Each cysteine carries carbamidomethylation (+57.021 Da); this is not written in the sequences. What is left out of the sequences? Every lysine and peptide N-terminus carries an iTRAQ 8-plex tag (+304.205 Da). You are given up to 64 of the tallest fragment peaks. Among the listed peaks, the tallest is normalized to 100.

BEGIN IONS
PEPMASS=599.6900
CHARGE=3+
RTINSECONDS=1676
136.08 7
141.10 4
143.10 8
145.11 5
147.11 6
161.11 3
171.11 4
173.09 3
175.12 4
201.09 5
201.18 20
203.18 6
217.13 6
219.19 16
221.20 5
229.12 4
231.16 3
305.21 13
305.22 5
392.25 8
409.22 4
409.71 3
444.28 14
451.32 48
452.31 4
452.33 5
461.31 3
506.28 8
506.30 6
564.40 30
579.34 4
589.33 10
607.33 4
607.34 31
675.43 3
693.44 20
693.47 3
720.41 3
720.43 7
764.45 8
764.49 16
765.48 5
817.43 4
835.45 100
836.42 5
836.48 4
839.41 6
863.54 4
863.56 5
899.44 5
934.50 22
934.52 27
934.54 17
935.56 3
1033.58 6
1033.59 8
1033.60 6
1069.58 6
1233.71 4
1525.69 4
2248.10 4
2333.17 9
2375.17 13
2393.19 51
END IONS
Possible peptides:
1. SNTIDVVAEIK [0.99]
Molecular formula: C65[13C]14H137N19[15N]2O25 | Calculated monoisotopic mass: 1796.0505 Da | Intensity explained: 49% | Bonds covered: 10 of 10 | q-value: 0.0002 | Protein: NAD-dependent epimerase/dehydratase domain-containing protein (Ahy_Scaffold1g107400, A0A444WVP5) | Residues: 57-67 | Taxon: Arachis hypogaea | Precursor neutral mass: 1796.048 Da
Fragment assignments:
171.11	int VA
173.09	int AE-CO
201.09	int AE
229.12	int ID
392.25	b1
451.32	y1
506.28	b2
564.40	y2
579.34	a3
589.33	b3-H2O
607.34	b3
675.43	y3-H2O
693.44	y3
720.41	b4
764.49	y4
817.43	b5-H2O
835.45	b5
863.54	y5
934.52	b6
1033.58	b7

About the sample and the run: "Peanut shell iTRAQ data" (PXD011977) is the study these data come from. The biological source of the sample is Arachis hypogaea. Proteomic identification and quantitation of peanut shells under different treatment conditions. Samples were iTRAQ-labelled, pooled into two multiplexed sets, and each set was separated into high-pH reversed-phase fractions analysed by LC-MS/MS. iTRAQ-labelled peptides pooled, fractionated by high-pH (pH 9.8) reversed-phase HPLC on a Prominence system, fractions analysed on a TripleTOF 5600. Sample details: run type: fraction series; material: shell; extract: high-pH reversed-phase peptide fraction; itraq channels: mixed treatment conditions. The digesting enzyme was trypsin. The instrument used was TripleTOF 5600.